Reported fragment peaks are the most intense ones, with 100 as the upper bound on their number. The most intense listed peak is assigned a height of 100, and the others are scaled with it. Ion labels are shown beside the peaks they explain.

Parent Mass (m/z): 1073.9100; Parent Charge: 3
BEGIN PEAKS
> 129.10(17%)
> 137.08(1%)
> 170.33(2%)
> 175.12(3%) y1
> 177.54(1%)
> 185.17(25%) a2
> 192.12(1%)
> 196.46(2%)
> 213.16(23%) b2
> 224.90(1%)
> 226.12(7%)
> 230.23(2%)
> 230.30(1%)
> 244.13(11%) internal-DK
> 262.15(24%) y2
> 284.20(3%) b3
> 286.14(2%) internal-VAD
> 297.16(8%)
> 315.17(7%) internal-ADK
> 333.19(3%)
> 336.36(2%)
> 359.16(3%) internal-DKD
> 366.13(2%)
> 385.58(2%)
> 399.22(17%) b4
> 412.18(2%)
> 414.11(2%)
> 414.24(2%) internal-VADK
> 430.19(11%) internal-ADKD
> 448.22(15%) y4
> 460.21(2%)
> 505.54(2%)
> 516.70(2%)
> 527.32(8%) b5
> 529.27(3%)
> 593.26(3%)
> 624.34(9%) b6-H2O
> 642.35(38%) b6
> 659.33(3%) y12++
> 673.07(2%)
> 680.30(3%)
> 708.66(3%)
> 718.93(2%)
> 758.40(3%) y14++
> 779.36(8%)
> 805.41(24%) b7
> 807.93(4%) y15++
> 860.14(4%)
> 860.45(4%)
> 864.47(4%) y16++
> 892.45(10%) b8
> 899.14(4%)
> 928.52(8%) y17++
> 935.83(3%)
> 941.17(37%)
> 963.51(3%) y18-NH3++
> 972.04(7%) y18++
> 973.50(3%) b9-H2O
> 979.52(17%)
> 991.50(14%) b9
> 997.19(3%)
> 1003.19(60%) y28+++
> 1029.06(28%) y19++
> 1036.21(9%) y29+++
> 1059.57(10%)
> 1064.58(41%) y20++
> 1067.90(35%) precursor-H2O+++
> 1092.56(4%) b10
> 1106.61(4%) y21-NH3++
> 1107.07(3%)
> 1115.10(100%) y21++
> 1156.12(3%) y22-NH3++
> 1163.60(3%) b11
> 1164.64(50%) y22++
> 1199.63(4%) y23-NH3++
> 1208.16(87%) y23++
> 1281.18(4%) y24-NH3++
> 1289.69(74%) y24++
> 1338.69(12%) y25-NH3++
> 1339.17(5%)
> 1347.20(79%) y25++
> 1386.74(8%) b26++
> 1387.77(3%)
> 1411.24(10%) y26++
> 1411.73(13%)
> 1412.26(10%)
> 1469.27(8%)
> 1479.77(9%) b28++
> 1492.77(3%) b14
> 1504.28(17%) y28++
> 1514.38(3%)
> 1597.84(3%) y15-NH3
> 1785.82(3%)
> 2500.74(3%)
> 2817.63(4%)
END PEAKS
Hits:
1. IVADKDYSVTANSKIVVVTAGVRQQEGESR (confidence 99%)
PTMs: none; Precursor mass error: +5.8 ppm; Backbone bonds with an ion: 20 of 29; Protein match: L-lactate dehydrogenase B chain (LDHB, P07195); Measured neutral mass: 3218.708 Da; Order not fixed by the main ion series: T19-E26, G27-E28

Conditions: The sample originates from Homo sapiens. The sample was digested using trypsin. Fragmentation by HCD.